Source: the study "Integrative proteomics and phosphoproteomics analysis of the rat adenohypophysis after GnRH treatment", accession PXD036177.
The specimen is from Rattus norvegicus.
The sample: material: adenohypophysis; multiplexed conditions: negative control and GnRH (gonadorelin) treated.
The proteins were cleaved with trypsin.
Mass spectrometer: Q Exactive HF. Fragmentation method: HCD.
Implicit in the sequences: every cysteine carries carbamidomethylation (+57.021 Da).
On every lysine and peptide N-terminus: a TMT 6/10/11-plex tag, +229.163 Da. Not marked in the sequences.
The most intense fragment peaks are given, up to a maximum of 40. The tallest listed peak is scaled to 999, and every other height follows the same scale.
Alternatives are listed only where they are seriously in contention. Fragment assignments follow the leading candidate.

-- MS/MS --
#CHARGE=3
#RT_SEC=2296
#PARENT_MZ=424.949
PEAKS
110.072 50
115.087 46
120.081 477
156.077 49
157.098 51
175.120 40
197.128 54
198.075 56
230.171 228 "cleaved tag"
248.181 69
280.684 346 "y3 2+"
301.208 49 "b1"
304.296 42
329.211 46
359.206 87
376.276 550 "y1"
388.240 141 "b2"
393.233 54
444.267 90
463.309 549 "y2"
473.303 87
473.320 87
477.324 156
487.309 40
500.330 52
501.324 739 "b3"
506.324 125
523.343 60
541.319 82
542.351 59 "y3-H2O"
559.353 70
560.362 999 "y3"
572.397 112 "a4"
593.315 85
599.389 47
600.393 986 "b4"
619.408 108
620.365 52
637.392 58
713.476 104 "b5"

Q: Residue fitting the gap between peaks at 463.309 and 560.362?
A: A residue mass of 97.053, that of proline (P), matches the observed gap of 97.053.

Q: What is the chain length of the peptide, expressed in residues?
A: Residues: 8.

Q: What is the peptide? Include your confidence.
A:
1. ASLVIPSK, 99%

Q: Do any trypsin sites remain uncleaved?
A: No.

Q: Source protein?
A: Inter-alpha-trypsin inhibitor heavy chain 5 (Itih5, M0RAR2), residues 187 to 194.

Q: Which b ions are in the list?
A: b1, b2, b3, b4 and b5.

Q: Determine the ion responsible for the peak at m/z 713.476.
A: Peak m/z 713.476 -> b5: the first 5 residues (ASLVI), charge 1+.